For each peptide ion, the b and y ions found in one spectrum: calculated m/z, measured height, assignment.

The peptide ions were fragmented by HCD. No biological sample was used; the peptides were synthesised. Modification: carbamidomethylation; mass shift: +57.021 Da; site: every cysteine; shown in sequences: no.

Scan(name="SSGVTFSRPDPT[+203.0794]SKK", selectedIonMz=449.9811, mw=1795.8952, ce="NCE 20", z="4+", mzs=[147.11, 175.07, 232.09, 331.16, 382.21, 411.71, 432.21, 489.59, 517.75, 541.62, 570.63, 609.82, 683.35, 733.88], intensities=[5.0, 100.0, 25.0, 49.0, 12.0, 6.0, 11.0, 3.0, 7.0, 9.0, 2.0, 3.0, 10.0, 29.0], annotation=["y1", "b2", "b3", "b4", "y5++", "b8++", "b5", "y11+++", "b10++", "y13+++", "y14+++", "y9++", "y10++", "y11++"])

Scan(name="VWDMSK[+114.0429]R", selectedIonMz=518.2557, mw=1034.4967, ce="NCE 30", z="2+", mzs=[175.12, 286.15, 401.18, 417.26, 468.72, 504.29, 635.33, 750.36, 936.44], intensities=[4.0, 15.0, 7.0, 2.0, 8.0, 10.0, 22.0, 100.0, 18.0], annotation=["y1", "b2", "b3", "y2", "y6++", "y3", "y4", "y5", "y6"])

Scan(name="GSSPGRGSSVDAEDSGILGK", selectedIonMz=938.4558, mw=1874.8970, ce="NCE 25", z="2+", mzs=[147.11, 204.13, 317.22, 430.30, 487.32, 542.27, 574.36, 651.78, 689.38, 723.81, 780.35, 822.91, 836.89, 866.43, 872.42, 889.46, 987.45, 1004.49, 1187.53, 1302.56, 1389.59, 1446.61, 1559.69, 1672.78], intensities=[16.0, 75.0, 87.0, 9.0, 12.0, 14.0, 100.0, 9.0, 26.0, 23.0, 18.0, 30.0, 19.0, 17.0, 15.0, 63.0, 81.0, 12.0, 33.0, 86.0, 10.0, 20.0, 40.0, 40.0], annotation=["y1", "y2", "y3", "y4", "y5", "b6", "y6", "b14++", "y7", "b16++", "b17++", "y17++", "b18++", "y18++", "b10", "y9", "b11", "y10", "b13", "b14", "b15", "b16", "b17", "b18"])

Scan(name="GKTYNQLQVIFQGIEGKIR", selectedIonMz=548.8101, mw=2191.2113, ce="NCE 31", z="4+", mzs=[175.12, 288.20, 346.67, 386.74, 387.56, 403.21, 450.77, 467.24, 473.32, 516.78, 524.30, 564.28, 580.84, 602.36, 630.38, 692.34, 694.41, 715.45, 750.95, 772.47, 805.42, 814.98, 900.53, 933.48, 1032.55, 1047.59, 1160.68], intensities=[11.0, 5.0, 11.0, 5.0, 3.0, 10.0, 22.0, 5.0, 19.0, 3.0, 100.0, 13.0, 85.0, 26.0, 89.0, 54.0, 42.0, 8.0, 19.0, 60.0, 20.0, 5.0, 26.0, 14.0, 9.0, 32.0, 9.0], annotation=["y1", "y2", "b6++", "y7++", "y10+++", "b7++", "y8++", "b8++", "y4", "b9++", "y9++", "b5", "y10++", "y5", "y11++", "b6", "y12++", "y6", "y13++", "y7", "b7", "y14++", "y8", "b8", "b9", "y9", "y10"])

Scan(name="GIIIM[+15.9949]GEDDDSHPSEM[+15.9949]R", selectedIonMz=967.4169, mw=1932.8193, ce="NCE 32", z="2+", mzs=[171.11, 175.12, 284.20, 322.15, 397.28, 451.20, 538.23, 544.32, 635.28, 667.25, 695.76, 769.28, 772.34, 825.82, 859.37, 882.36, 960.43, 974.40, 1075.46, 1089.43, 1204.45, 1299.55, 1333.50, 1390.52, 1537.55, 1612.68, 1650.64], intensities=[22.0, 10.0, 93.0, 14.0, 18.0, 5.0, 7.0, 6.0, 100.0, 2.0, 8.0, 16.0, 15.0, 23.0, 24.0, 10.0, 3.0, 11.0, 1.0, 11.0, 11.0, 16.0, 6.0, 30.0, 14.0, 2.0, 5.0], annotation=["b2", "y1", "b3", "y2", "b4", "y3", "y4", "b5", "y5", "y11++", "y12++", "y13++", "y6", "y14++", "y7", "y15++", "b9", "y8", "b10", "y9", "y10", "b12", "y11", "y12", "y13", "b15", "y14"])

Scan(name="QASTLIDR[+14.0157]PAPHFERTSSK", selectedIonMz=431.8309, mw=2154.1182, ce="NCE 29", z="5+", mzs=[147.11, 161.09, 200.10, 234.14, 321.18, 331.17, 354.19, 363.52, 422.22, 427.72, 476.26, 496.25, 514.60, 544.78, 552.29, 578.33, 589.99, 623.67, 628.82, 652.68, 707.37, 713.88, 771.39, 827.94, 854.44, 991.50], intensities=[6.0, 13.0, 2.0, 1.0, 1.0, 2.0, 1.0, 4.0, 2.0, 27.0, 14.0, 15.0, 37.0, 13.0, 100.0, 4.0, 70.0, 13.0, 7.0, 6.0, 11.0, 3.0, 2.0, 8.0, 19.0, 4.0], annotation=["y1", "y3++", "b2", "y2", "y3", "y8+++", "y6++", "y9+++", "y4", "y7++", "y12+++", "y8++", "y13+++", "y9++", "y14+++", "y5", "y15+++", "y16+++", "y11++", "y17+++", "y6", "y12++", "y13++", "y14++", "y7", "y8"])

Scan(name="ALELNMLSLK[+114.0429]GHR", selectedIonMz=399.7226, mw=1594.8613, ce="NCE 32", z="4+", mzs=[156.59, 175.12, 185.13, 306.17, 312.18, 314.17, 362.71, 369.20, 406.23, 427.26, 462.77, 528.29, 541.30, 585.31, 611.34, 672.34, 724.42, 811.45, 924.54, 1055.58], intensities=[1.0, 32.0, 37.0, 25.0, 14.0, 34.0, 21.0, 100.0, 72.0, 9.0, 23.0, 6.0, 14.0, 3.0, 86.0, 10.0, 20.0, 41.0, 10.0, 2.0], annotation=["y2++", "y1", "b2", "y4++", "y2", "b3", "y5++", "y3", "y6++", "b4", "y7++", "y8++", "b5", "y9++", "y4", "b6", "y5", "y6", "y7", "y8"])

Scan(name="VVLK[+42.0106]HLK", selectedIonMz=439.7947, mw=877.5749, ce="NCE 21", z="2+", mzs=[147.11, 199.14, 260.20, 312.23, 340.73, 390.26, 397.26, 482.33, 567.36, 619.39, 680.45, 732.48, 779.51], intensities=[7.0, 40.0, 4.0, 3.0, 23.0, 21.0, 6.0, 2.0, 16.0, 4.0, 100.0, 6.0, 12.0], annotation=["y1", "b2", "y2", "b3", "y5++", "y6++", "y3", "b4", "y4", "b5", "y5", "b6", "y6"])

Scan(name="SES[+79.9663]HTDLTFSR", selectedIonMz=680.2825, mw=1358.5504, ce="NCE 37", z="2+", mzs=[175.12, 217.08, 262.15, 409.22, 488.75, 510.27, 623.35, 738.38, 839.43, 976.48], intensities=[24.0, 3.0, 7.0, 13.0, 21.0, 17.0, 58.0, 58.0, 100.0, 20.0], annotation=["y1", "b2", "y2", "y3", "y8++", "y4", "y5", "y6", "y7", "y8"])

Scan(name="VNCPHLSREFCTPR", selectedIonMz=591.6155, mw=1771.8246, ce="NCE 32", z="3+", mzs=[214.12, 374.15, 483.23, 526.75, 533.25, 583.29, 651.82, 680.32, 700.35, 780.36, 809.36, 837.39], intensities=[15.0, 8.0, 1.0, 11.0, 3.0, 17.0, 13.0, 3.0, 100.0, 36.0, 2.0, 31.0], annotation=["b2", "b3", "y7++", "y8++", "y4", "y9++", "y10++", "y5", "y11++", "y12++", "y6", "y13++"])

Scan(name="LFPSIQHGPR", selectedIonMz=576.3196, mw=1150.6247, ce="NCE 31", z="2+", mzs=[175.12, 261.16, 272.17, 329.19, 354.20, 397.72, 446.24, 466.25, 519.78, 594.31, 707.39, 794.43, 891.48], intensities=[2.0, 6.0, 2.0, 5.0, 2.0, 6.0, 100.0, 6.0, 9.0, 7.0, 5.0, 8.0, 39.0], annotation=["y1", "b2", "y2", "y3", "y6++", "y7++", "y8++", "y4", "y9++", "y5", "y6", "y7", "y8"])

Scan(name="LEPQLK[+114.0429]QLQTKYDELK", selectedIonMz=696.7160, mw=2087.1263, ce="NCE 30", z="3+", mzs=[147.11, 243.13, 260.20, 389.24, 448.74, 504.27, 569.31, 581.33, 633.34, 667.33, 754.41, 795.42, 810.95, 823.47, 850.45, 874.98, 896.47, 923.51, 1024.53, 1137.61, 1265.67], intensities=[10.7, 26.8, 17.9, 5.4, 1.8, 3.6, 1.8, 7.1, 3.6, 7.1, 12.5, 5.4, 23.2, 1.8, 7.1, 7.1, 10.7, 100.0, 5.4, 3.6, 3.6], annotation=["y1", "b2", "y2", "y3", "y7++", "y4", "y9++", "b5", "y10++", "y5", "y11++", "y6", "y12++", "b6", "b13++", "y13++", "y7", "y14++", "y8", "y9", "y10"])